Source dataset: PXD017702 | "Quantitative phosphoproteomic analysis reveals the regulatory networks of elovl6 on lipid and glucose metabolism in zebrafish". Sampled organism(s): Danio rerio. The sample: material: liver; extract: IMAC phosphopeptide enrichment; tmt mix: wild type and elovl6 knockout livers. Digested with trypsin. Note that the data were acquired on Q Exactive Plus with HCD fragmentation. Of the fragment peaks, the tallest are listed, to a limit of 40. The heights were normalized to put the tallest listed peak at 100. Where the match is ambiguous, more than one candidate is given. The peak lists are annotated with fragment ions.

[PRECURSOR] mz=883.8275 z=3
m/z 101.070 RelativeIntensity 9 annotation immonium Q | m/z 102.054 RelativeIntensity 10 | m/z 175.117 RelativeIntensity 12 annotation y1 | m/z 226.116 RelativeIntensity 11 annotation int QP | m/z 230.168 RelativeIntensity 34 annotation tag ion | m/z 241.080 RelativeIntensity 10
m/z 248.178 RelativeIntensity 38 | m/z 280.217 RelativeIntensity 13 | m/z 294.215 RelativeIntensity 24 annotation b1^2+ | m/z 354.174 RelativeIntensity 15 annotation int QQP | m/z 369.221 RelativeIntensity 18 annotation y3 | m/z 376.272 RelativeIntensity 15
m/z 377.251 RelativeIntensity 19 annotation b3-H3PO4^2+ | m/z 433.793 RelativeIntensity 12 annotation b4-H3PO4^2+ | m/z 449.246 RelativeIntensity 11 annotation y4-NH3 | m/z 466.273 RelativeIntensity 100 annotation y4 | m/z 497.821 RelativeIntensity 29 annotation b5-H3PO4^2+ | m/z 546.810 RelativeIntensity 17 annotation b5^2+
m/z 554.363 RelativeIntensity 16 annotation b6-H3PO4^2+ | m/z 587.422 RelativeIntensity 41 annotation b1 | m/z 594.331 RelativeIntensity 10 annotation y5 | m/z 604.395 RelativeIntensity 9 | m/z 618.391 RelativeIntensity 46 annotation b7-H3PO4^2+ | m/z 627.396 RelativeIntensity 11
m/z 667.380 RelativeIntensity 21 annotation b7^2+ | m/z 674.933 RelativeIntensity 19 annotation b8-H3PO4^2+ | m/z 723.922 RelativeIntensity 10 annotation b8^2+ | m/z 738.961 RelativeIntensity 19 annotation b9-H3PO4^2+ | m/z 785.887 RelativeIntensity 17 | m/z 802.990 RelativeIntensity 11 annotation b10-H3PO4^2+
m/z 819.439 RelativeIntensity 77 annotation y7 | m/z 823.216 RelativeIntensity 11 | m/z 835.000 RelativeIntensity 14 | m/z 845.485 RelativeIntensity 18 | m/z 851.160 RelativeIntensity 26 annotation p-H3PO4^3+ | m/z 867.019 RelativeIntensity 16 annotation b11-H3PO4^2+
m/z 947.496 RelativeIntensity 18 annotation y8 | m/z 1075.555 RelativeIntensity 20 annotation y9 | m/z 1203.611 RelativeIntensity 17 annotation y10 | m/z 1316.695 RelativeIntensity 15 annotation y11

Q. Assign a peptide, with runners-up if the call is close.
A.
1. (+229.16)-K(+229.16)PS(+79.97)LQLQLQQQPQQPPPR - 99%